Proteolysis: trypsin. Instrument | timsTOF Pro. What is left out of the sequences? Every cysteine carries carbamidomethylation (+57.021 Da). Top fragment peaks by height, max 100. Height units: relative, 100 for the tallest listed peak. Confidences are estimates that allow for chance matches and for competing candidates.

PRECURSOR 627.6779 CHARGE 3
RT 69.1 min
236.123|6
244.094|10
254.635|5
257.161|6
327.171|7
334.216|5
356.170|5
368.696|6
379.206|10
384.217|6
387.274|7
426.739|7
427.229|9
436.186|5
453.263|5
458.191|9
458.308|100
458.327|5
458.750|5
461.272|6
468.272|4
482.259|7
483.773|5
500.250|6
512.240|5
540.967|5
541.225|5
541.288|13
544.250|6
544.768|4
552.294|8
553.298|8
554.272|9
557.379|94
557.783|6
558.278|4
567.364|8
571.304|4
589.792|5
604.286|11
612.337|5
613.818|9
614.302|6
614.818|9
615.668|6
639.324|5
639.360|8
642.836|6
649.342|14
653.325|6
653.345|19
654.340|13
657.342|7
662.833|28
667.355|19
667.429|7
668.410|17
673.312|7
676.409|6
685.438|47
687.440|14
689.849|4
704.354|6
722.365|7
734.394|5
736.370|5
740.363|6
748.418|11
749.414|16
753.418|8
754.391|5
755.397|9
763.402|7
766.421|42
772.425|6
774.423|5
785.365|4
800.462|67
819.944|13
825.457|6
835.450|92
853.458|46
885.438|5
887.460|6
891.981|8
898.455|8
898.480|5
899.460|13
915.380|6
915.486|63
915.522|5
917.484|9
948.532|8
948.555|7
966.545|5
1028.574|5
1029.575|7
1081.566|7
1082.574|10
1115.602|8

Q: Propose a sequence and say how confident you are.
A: VPHFATLSIDDQVALVR
Match confidence: firm

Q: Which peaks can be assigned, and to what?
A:
int DQ 244.094
y2-NH3 257.161
b6(2+) 327.171
int HFA 356.170
y3 387.274
b8(2+) 427.229
int DDQV 458.191
y4 458.308
b9(2+) 483.773
b10(2+) 541.288
b5 552.294
int PHFAT 554.272
y5 557.379
b11-H2O(2+) 589.792
b6 653.345
b12(2+) 662.833
int PHFATL 667.355
y6-NH3 668.410
y6 685.438
b7-H2O 748.418
b7 766.421
y14(2+) 774.423
y7 800.462
a8 825.457
b8-H2O 835.450
b8 853.458
y8-NH3 898.455
y8 915.486
b9-H2O 948.532
b9 966.545
y9 1028.574
b10 1081.566
y10 1115.602

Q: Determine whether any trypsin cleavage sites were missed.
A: Missed cleavages: none.